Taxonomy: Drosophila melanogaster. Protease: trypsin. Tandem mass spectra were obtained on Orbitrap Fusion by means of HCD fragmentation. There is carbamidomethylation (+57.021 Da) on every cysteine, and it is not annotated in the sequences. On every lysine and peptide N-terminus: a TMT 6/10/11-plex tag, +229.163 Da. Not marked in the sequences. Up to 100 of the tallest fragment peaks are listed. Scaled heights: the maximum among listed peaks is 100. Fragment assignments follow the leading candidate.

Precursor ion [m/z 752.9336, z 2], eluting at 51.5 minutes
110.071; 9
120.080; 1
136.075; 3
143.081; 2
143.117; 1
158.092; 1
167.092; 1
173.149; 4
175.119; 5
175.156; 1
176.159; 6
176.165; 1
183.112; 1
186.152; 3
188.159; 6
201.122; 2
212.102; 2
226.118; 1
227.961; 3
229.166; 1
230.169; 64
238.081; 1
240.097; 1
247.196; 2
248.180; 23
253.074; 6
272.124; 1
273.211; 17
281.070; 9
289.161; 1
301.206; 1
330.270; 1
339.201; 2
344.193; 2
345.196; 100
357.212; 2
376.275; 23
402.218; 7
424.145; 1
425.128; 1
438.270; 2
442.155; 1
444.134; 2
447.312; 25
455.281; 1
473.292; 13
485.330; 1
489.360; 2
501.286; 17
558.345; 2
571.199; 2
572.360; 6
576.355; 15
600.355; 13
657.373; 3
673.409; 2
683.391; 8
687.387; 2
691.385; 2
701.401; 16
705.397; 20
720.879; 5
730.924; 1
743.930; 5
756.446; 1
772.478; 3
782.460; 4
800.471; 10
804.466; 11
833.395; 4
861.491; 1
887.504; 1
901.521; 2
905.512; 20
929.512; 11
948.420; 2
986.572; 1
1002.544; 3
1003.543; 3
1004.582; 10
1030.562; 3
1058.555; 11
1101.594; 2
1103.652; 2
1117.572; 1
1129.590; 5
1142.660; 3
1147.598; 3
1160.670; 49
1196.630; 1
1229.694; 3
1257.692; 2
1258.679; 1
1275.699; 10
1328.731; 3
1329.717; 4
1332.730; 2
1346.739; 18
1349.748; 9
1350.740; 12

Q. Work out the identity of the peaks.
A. {"376.275": "y1 +K", "447.312": "y2 +A", "576.355": "y3 +E", "705.397": "y4 +E", "804.466": "y5 +V", "905.512": "y6 +T", "1004.582": "y7 +V", "1103.652": "y8 +V", "1160.670": "y9 +G", "345.196": "b1 +N(+0.98)", "402.218": "b2 +G", "501.286": "b3 +V", "600.355": "b4 +V", "701.401": "b5 +T", "800.471": "b6 +V", "929.512": "b7 +E", "1058.555": "b8 +E", "1129.590": "b9 +A", "558.345": "y3-H2O", "687.387": "y4-H2O", "887.504": "y6-H2O", "986.572": "y7-H2O", "1142.660": "y9-H2O", "683.391": "b5-H2O", "782.460": "b6-H2O", "473.292": "a3", "572.360": "a4", "673.409": "a5", "772.478": "a6", "901.521": "a7", "1030.562": "a8", "1101.594": "a9", "743.930": "parent-H2O^2", "183.112": "int. VT-H2O", "201.122": "int. VT", "357.212": "int. GVVT", "230.169": "whole tag"}

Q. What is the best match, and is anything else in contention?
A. N(+0.98)GVVTVEEAK, 99%

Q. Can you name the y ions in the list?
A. y1, y2, y3, y4, y5, y6, y7, y8 and y9.

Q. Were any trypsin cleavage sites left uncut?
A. It has none.